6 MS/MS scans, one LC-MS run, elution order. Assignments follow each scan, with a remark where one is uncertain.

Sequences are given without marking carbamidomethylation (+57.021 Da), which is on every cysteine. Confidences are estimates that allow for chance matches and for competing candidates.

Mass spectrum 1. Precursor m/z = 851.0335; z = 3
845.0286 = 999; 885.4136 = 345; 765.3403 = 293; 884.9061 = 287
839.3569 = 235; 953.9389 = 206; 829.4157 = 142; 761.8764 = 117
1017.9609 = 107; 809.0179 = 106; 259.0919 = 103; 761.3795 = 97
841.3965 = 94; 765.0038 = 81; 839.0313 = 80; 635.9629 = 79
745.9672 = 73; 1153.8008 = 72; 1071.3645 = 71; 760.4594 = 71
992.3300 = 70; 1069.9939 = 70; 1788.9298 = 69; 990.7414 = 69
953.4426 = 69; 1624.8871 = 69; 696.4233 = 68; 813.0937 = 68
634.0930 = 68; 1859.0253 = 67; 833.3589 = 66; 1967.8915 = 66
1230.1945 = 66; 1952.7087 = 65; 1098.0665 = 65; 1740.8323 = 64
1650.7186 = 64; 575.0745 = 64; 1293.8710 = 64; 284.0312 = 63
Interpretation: EEEEEHSCGPESGLSRNNPHTR, 90%
Precursor mass error: -0.1 ppm
Measured neutral mass: 2550.079 Da
Fragment ions: 259.0919 [b2]; 761.3795 [y14++]; 761.8764 [y14++ 13C]; 765.0038 [y20+++]; 841.3965 [y15++]; 845.0286 [precursor-H2O+++]; 884.9061 [y16++]; 885.4136 [y16++ 13C]; 953.4426 [y17++]; 1017.9609 [y18++]

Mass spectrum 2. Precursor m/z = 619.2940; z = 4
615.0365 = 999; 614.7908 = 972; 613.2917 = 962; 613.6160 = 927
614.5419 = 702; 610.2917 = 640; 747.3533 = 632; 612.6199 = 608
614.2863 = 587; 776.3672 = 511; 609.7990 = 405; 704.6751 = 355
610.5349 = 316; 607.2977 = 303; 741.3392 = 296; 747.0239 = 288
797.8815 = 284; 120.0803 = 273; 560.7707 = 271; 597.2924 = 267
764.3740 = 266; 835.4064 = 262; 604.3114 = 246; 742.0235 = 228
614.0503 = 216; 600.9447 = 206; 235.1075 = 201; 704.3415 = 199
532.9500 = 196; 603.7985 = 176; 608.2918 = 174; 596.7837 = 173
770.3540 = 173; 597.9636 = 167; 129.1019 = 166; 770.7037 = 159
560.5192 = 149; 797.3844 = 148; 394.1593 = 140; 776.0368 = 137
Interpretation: FSESRQPDSTVNEKPPGVDPCK, 60%
Measured neutral mass: 2473.147 Da
Fragment ions: 120.0803 [immonium F]; 129.1019 [y1-H2O]; 235.1075 [b2]; 560.7707 [y20++++]; 614.7908 [precursor-H2O++++]; 615.0365 [precursor-NH3++++]; 704.3415 [y19+++]; 704.6751 [y19+++ 13C]; 747.3533 [y20+++]; 764.3740 [y14++]; 776.3672 [y21+++]

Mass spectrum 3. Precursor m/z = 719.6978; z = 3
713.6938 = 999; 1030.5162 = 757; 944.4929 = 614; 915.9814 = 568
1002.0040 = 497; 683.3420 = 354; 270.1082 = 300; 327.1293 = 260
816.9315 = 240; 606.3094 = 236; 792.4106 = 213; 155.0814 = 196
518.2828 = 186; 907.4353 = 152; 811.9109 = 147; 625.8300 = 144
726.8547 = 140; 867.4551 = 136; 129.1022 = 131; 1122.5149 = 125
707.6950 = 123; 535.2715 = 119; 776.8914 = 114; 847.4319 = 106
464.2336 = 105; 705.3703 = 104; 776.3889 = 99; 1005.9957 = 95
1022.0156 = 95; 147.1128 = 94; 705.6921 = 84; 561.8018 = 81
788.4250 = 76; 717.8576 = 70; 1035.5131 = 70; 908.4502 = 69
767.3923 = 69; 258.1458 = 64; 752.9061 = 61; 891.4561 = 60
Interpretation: PGDGPTGARLLSQDSVAASTEK, 99%
Precursor mass error: +0.3 ppm
Measured neutral mass: 2156.072 Da
Fragment ions: 129.1022 [y1-H2O]; 147.1128 [y1]; 155.0814 [b2]; 258.1458 [y2-H2O]; 270.1082 [b3]; 327.1293 [b4]; 464.2336 [y4]; 518.2828 [b11++]; 535.2715 [y5]; 561.8018 [b12++]; 606.3094 [y6]; 625.8300 [b13++]; 683.3420 [b14++]; 705.3703 [y7]; 713.6938 [precursor-H2O+++]; 717.8576 [b15-H2O++]; 726.8547 [b15++]; 752.9061 [y14++]; 767.3923 [b16-H2O++]; 776.3889 [b16++]; 776.8914 [b16++ 13C]; 788.4250 [y15++]; 792.4106 [y8]; 811.9109 [b17++]; 816.9315 [y16++]; 847.4319 [b18++]; 867.4551 [y17++]; 907.4353 [y9]; 915.9814 [y18++]; 944.4929 [y19++]; 1002.0040 [y20++]; 1005.9957 [b21++]; 1030.5162 [y21++]; 1122.5149 [y11]

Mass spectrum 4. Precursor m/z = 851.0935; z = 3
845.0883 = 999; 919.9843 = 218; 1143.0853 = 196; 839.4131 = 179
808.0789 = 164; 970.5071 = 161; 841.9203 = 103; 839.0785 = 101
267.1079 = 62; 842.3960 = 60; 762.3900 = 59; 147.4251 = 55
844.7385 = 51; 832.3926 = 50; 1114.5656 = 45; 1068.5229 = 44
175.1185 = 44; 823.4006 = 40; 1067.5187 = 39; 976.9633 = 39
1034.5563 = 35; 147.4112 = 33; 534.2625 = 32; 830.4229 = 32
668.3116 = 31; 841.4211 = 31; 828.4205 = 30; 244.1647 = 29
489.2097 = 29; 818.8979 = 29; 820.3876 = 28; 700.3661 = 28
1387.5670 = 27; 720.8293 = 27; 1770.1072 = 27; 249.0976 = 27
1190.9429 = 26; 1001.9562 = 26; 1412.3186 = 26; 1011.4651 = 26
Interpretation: EHGCKTPASTWASPRPLLNWSR, 90%
Precursor mass error: +1.4 ppm
Measured neutral mass: 2550.259 Da
Fragment ions: 175.1185 [y1]; 249.0976 [b2-H2O]; 267.1079 [b2]; 762.3900 [y20+++]; 808.0789 [y21+++]; 845.0883 [precursor-H2O+++]; 919.9843 [y16++]; 970.5071 [y17++]; 1034.5563 [y18++]; 1114.5656 [y19++]; 1143.0853 [y20++]

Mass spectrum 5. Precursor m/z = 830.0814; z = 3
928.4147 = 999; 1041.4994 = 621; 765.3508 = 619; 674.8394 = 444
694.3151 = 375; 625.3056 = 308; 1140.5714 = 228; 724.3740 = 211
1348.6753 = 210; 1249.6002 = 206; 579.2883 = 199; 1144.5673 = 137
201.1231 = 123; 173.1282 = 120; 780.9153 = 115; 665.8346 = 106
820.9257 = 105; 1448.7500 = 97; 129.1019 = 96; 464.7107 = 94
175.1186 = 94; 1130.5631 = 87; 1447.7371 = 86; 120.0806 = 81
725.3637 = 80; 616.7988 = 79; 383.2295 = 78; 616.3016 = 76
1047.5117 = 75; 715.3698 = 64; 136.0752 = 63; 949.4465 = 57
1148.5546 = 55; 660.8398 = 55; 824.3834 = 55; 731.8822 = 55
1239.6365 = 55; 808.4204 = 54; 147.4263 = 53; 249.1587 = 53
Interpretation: SITVDENGKSFAVVLYADFQER, 90%
Precursor mass error: -2.3 ppm
Measured neutral mass: 2487.222 Da
Fragment ions: 120.0806 [immonium F]; 136.0752 [immonium Y]; 173.1282 [a2]; 175.1186 [y1]; 201.1231 [b2]; 383.2295 [b4-H2O]; 464.7107 [y7++]; 579.2883 [y4]; 616.3016 [b12-H2O++]; 616.7988 [b12-NH3++]; 625.3056 [b12++]; 665.8346 [b13-H2O++]; 674.8394 [b13++]; 694.3151 [y5]; 715.3698 [b14-H2O++]; 724.3740 [b14++]; 765.3508 [y6]; 780.9153 [b15++]; 928.4147 [y7]; 1041.4994 [y8]; 1140.5714 [y9]; 1144.5673 [y20++]; 1148.5546 [b21-H2O++]; 1239.6365 [y10]; 1249.6002 [b12]; 1348.6753 [b13]; 1447.7371 [b14]; 1448.7500 [b14 13C]

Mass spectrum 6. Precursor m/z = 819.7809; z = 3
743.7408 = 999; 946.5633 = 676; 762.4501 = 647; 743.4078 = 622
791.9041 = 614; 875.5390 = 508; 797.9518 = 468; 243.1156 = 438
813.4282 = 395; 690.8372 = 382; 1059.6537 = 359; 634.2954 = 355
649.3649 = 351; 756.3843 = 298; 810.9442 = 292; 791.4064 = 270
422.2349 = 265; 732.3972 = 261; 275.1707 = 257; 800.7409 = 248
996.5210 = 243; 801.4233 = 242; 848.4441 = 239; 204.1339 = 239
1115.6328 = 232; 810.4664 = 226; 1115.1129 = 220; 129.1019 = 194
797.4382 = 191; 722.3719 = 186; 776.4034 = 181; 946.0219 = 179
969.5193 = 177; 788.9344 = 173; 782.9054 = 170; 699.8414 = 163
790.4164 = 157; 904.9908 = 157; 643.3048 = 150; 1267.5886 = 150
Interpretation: TDYKTLPSEYSILALLQVFAGK, 90%
Precursor mass error: +0.2 ppm
Measured neutral mass: 2456.321 Da
Fragment ions: 129.1019 [y1-H2O]; 204.1339 [y2]; 275.1707 [y3]; 422.2349 [y4]; 634.2954 [b11-H2O++]; 643.3048 [b11++]; 649.3649 [y6]; 690.8372 [b12-H2O++]; 699.8414 [b12++]; 722.3719 [b6]; 756.3843 [b13++]; 762.4501 [y7]; 791.9041 [b14++]; 810.9442 [y15-H2O++]; 848.4441 [b15++]; 875.5390 [y8]; 904.9908 [b16++]; 946.5633 [y9]; 1059.6537 [y10]; 1267.5886 [b11-H2O]

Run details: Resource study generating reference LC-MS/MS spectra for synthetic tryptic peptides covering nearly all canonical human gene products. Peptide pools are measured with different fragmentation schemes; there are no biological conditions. The sample: run type: standard. These are HCD spectra. No biological sample was used; the peptides were synthesised.